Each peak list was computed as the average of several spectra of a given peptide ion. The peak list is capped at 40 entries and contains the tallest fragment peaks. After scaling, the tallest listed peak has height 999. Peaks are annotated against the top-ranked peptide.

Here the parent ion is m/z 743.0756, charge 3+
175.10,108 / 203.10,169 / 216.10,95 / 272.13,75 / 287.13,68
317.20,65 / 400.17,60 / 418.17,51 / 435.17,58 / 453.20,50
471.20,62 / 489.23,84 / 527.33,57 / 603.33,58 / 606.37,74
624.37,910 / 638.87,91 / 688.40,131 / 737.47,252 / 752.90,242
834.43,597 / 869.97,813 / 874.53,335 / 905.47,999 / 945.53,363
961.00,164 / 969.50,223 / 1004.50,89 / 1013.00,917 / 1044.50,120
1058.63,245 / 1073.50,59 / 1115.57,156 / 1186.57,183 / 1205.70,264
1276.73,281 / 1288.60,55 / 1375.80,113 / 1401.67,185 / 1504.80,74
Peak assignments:
mz,ion
175.10,a2
203.10,b2
216.10,y4++
272.13,b3-H2O
317.20,y3
400.17,b4-H2O
418.17,b4
471.20,b5-H2O
489.23,b5
527.33,y5
603.33,y11++
606.37,y6-H2O
624.37,y6
638.87,y12++
688.40,y13++
737.47,y7
752.90,y14++
834.43,y15++
869.97,y16++
874.53,y8
905.47,y17++
945.53,y9
961.00,y18-NH3++ or y18-H2O++
969.50,y18++
1013.00,y19++
1058.63,y10
1205.70,y11
1276.73,y12
1375.80,y13
1504.80,y14
Best hit: TTSQAAYEVAFLAHLPPLGLK [0.99]
Formula: C104H163N25O29 | Calculated mass: 2226.2049 Da | Protein match: Alpha-mannosidase 2 (Man2a1, P28494) | Residues: 696-716 | Species: Rattus norvegicus | Residues whose order the peaks leave open: G19-K21

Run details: Material from Rattus norvegicus was analysed. Fragmentation mode: CID. Fragment tolerance: 0.5 m/z.